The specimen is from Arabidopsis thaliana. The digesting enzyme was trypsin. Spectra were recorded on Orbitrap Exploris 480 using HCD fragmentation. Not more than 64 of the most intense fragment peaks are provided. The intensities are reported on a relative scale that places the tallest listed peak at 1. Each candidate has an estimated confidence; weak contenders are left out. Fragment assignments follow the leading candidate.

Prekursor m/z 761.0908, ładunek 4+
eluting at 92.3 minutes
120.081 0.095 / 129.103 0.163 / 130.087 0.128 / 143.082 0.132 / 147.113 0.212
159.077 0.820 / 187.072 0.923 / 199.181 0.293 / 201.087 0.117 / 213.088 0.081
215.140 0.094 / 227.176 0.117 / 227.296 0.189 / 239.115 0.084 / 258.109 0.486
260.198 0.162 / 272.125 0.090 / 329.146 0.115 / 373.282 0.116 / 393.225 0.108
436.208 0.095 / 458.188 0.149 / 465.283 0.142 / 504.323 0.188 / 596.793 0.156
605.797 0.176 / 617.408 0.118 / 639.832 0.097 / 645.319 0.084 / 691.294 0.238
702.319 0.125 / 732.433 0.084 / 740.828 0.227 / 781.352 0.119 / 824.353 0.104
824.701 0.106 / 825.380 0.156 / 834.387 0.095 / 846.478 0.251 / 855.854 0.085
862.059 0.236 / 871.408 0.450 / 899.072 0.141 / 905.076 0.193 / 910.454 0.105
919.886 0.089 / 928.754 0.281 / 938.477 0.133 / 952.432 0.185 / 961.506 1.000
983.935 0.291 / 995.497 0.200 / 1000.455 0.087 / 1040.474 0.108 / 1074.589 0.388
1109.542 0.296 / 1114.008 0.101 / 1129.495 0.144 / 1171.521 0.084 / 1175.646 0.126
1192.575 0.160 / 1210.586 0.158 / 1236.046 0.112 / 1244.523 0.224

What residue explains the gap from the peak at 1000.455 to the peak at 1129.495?
The gap is 129.040, which matches glutamate (E), residue mass 129.043.

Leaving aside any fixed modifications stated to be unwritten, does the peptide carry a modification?
Nope.

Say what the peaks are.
{"imm F": 120.081, "internal-AA": 143.082, "a2": 159.077, "b2": 187.072, "internal-AE": 201.087, "b3": 258.109, "internal-AAE": 272.125, "b4": 329.146, "y3": 393.225, "y7^2": 436.208, "b5": 458.188, "y11^2": 691.294, "y12^2": 740.828, "b14^2": 781.352, "y14^2": 855.854, "y21^3": 862.059, "y7": 871.408, "y22^3": 905.076, "y15^2": 919.886, "y23^3": 928.754, "y24^3": 952.432, "y16^2": 983.935, "y8": 1000.455, "y17^2": 1040.474, "y18^2": 1114.008, "y9": 1129.495, "y19^2": 1171.521, "y20^2": 1236.046, "y10": 1244.523}

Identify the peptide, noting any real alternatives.
* DAAAELEDFIKQDDVHDEEPEHDAFR | 0.99

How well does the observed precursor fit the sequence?
Calc. m/z 761.0903, error +0.6 ppm.